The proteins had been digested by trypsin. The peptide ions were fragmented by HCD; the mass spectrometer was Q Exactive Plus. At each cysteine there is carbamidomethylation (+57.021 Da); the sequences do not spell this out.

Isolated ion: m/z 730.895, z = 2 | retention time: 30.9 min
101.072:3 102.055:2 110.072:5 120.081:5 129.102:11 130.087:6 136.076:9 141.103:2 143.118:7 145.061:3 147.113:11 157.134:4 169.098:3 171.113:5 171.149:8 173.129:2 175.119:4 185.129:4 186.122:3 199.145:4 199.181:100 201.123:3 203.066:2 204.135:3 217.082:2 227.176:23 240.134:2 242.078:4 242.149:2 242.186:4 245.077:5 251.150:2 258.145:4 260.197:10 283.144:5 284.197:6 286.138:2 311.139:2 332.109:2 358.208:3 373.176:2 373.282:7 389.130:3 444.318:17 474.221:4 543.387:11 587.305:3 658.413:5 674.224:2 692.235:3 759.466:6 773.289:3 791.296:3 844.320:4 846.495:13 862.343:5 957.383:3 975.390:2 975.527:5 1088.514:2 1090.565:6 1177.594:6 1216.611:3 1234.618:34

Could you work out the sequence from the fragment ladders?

Converting the precursor at m/z 730.895 (2+) to neutral mass gives 1459.775 Da.

The y-ion series, read from the C-terminus, with a start of 19.018 (water plus a proton):
y1 147.113: +128.095 = K
y2 260.197: +113.084 = L/I
y3 373.282: +113.085 = L/I
y4 444.318: +71.036 = A
y5 543.387: +99.069 = V
y6 658.413: +115.026 = D
y7 759.466: +101.053 = T
y8 846.495: +87.029 = S
y9 975.527: +129.032 = E
y10 1090.565: +115.038 = D
y11 1177.594: +87.029 = S
y12 1234.618: +57.024 = G
End of the y ladder to MH+: 226.16 = a gap consistent with L/I + L/I

b series, read from the N-terminus, starting from a proton (1.007):
b2 227.176: +226.169 = a gap consistent with L/I + L/I
b3 284.197: +57.021 = G
b? 1088.514: +804.317 = an unread stretch
Step from the final b ion to the whole peptide (MH+ - H2O): 354.26 = an unread stretch

What the steps support is [gap 226.169]GSDESTDVALLK; they leave the rest open. L is written for L/I.

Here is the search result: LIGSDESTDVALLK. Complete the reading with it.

LI accounts for the 226.169 gap (calc. 226.168).
Calculated mass 1459.777 Da; observed 1459.775 Da.

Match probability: 99%
Labelled peaks:
* 102.055 = Imm-E
* 129.102 = y1-H2O+
* 130.087 = y1-NH3+
* 143.118 = internal IG-CO
* 145.061 = internal GS
* 147.113 = y1+
* 157.134 = internal AL-CO
* 171.113 = internal IG
* 185.129 = internal AL
* 199.181 = a2+
* 203.066 = internal SD
* 217.082 = internal ES
* 227.176 = b2+
* 240.134 = internal IGS-H2O
* 242.186 = y2-H2O+
* 245.077 = internal DE
* 258.145 = internal IGS
* 260.197 = y2+
* 284.197 = b3+
* 286.138 = internal DVA
* 332.109 = internal SDE
* 373.282 = y3+
* 389.130 = internal GSDE
* 444.318 = y4+
* 543.387 = y5+
* 658.413 = y6+
* 759.466 = y7+
* 846.495 = y8+
* 975.527 = y9+
* 1088.514 = b11+
* 1090.565 = y10+
* 1177.594 = y11+
* 1216.611 = y12-H2O+
* 1234.618 = y12+